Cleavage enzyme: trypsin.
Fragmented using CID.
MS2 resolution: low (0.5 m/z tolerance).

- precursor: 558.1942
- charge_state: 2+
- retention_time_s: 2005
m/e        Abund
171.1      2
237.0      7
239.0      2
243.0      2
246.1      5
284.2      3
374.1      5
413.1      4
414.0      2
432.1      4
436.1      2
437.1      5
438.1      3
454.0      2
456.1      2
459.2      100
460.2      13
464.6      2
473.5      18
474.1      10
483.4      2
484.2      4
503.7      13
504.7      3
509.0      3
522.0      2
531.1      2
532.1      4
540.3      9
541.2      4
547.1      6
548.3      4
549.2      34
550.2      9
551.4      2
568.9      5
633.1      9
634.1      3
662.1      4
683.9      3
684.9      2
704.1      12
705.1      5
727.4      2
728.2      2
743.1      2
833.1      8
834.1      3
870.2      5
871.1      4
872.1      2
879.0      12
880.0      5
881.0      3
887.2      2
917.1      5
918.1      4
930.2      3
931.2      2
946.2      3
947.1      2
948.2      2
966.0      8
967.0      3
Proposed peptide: C(+57.02)GTLDDGC(+57.02)SM
Reliability: near certain, 99%
Alternative assignments: none in contention
Modified residues: carbamidomethylation on C1 and carbamidomethylation on C8
Formula: C40H66N12O19S3
Precursor mass error: +0.8 ppm
Intensity explained: 22%
Bond coverage: 5 of 9
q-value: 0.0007
Termini: one end was not made by the enzyme
Ions assigned: prec-H2O^2 = 549.2, b8 = 879.0, b9 = 966.0, y2 = 237.0, b5 = 547.1, y5 = 568.9, b4 = 432.1, b6 = 662.1, y6 = 683.9, b9 iso1 = 967.0, b9-H2O = 948.2, y4 = 454.0